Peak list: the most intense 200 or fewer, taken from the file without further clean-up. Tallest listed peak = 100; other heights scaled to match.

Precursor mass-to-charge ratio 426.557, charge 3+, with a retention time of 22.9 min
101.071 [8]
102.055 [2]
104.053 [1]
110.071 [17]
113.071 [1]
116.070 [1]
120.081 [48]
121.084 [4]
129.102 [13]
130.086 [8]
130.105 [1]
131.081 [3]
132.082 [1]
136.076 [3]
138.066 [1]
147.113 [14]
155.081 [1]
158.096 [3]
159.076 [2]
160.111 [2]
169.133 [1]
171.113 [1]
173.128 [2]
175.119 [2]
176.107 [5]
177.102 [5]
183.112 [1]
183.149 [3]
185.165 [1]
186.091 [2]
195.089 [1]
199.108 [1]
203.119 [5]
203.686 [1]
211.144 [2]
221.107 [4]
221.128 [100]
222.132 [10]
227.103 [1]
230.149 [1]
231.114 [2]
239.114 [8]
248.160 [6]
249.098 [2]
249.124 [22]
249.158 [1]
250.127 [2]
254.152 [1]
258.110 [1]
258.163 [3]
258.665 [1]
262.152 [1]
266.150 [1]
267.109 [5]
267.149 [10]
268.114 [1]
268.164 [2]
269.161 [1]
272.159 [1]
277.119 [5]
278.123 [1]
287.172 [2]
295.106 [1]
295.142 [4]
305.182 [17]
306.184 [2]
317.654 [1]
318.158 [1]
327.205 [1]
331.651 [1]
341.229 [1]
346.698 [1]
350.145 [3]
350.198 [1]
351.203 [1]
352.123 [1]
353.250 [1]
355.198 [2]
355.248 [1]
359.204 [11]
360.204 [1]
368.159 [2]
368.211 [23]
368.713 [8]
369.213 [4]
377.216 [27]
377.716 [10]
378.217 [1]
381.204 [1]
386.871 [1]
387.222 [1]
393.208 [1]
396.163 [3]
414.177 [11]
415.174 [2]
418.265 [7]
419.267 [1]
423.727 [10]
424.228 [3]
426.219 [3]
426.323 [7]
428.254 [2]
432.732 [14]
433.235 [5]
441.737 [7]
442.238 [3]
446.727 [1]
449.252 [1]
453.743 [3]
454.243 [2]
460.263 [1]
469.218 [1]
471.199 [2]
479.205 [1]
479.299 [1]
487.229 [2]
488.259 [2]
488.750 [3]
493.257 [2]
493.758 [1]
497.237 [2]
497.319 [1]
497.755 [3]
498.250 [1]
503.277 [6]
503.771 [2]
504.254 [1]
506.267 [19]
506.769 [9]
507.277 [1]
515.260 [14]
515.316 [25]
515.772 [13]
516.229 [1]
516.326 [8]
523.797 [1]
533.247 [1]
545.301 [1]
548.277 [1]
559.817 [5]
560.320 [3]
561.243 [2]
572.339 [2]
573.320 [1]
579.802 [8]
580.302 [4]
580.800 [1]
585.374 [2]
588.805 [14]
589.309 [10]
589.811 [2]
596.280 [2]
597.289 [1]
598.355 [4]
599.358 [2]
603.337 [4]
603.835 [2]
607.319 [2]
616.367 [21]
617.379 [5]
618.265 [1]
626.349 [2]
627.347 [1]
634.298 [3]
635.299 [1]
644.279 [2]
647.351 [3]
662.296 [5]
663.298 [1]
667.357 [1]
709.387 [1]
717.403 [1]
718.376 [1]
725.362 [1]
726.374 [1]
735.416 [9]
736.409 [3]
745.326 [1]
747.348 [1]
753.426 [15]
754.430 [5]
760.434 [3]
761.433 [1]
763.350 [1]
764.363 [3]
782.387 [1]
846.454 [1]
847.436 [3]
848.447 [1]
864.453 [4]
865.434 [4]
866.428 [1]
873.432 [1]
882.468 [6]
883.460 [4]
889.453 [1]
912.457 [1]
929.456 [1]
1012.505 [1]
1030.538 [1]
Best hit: TFFEHTPIGTK
Assignment confidence: low, 50%
Close rivals: TFFEHTPLGTK (low, 50%)
These differ only by I and L, which have the same mass.
Measured neutral mass: 1276.649 Da
Assigned peaks for the first candidate:
m/z 221.128: a_2
m/z 120.081: imm F
m/z 377.216: y_7^2
m/z 515.316: y_5
m/z 368.211: y_7-H2O^2
m/z 249.124: b_2
m/z 616.367: y_6
m/z 506.267: y_9-H2O^2
m/z 110.071: imm H
m/z 305.182: y_3
m/z 753.426: y_7
m/z 432.732: y_8-H2O^2
m/z 588.805: y_10^2
m/z 147.113: y_1
m/z 129.102: y_1-H2O
m/z 414.177: int(FEH)
m/z 377.716: y_7^2 M+1
m/z 222.132: a_2 M+1
m/z 267.149: int(FF-CO)
m/z 589.309: y_10^2 M+1
m/z 735.416: y_7-H2O
m/z 506.769: y_9-H2O^2 M+1
m/z 239.114: int(HT)
m/z 368.713: y_7-H2O^2 M+1
m/z 130.086: y_1-NH3
m/z 579.802: y_10-H2O^2
m/z 441.737: y_8^2
m/z 418.265: y_4
m/z 882.468: y_8
m/z 248.160: y_2
m/z 277.119: int(FE)
m/z 433.235: y_8-H2O^2 M+1
m/z 662.296: b_5
m/z 267.109: int(EH)
m/z 754.430: y_7 M+1
m/z 295.142: int(FF)
m/z 598.355: y_6-H2O
m/z 865.434: y_8-NH3
m/z 369.213: int(TPIG)
m/z 580.302: y_10-H2O^2 M+1
m/z 864.453: y_8-H2O
m/z 121.084: imm F M+1
m/z 258.163: y_5^2
m/z 442.238: y_8^2 M+1
m/z 634.298: a_5
m/z 131.081: int(GT-CO)
m/z 183.149: int(PI-CO)
m/z 350.145: int(EHT-H2O)
m/z 250.127: b_2 M+1
m/z 306.184: y_3 M+1
m/z 249.098: int(EH-H2O)
m/z 268.164: int(PIG)
m/z 159.076: int(GT)
m/z 231.114: b_2-H2O
m/z 599.358: y_6-H2O M+1
m/z 368.159: int(EHT)
m/z 561.243: int(FFEH)
m/z 589.811: y_10^2 M+2
m/z 102.055: imm E
m/z 644.279: b_5-H2O
m/z 287.172: y_3-H2O
m/z 211.144: int(PI)
m/z 378.217: y_7^2 M+2
m/z 331.651: b_5^2
m/z 230.149: y_2-H2O
m/z 663.298: b_5 M+1
m/z 449.252: int(HTPI)
m/z 278.123: int(FE) M+1
m/z 199.108: int(TP)
m/z 254.152: int(IGT-H2O)
m/z 419.267: y_4 M+1
m/z 272.159: int(IGT)
m/z 130.105: y_1-H2O M+1
m/z 249.158: y_5-H2O^2
m/z 745.326: b_6-H2O
m/z 580.800: y_10-H2O^2 M+2
m/z 171.113: int(IG)
m/z 258.665: y_5^2 M+1
m/z 635.299: a_5 M+1
m/z 268.114: int(EH) M+1
m/z 116.070: y_2-NH3^2

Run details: The sample was taken from Akkermansia muciniphila ATCC BAA-835. Conditions of this sample: strain: MucT (ATCC BAA-835); material: cells; medium: basal medium; treatment: vehicle control; time: 12 h. Digestion was done with trypsin. Acquisition details: instrument Orbitrap Exploris 480, fragmentation HCD.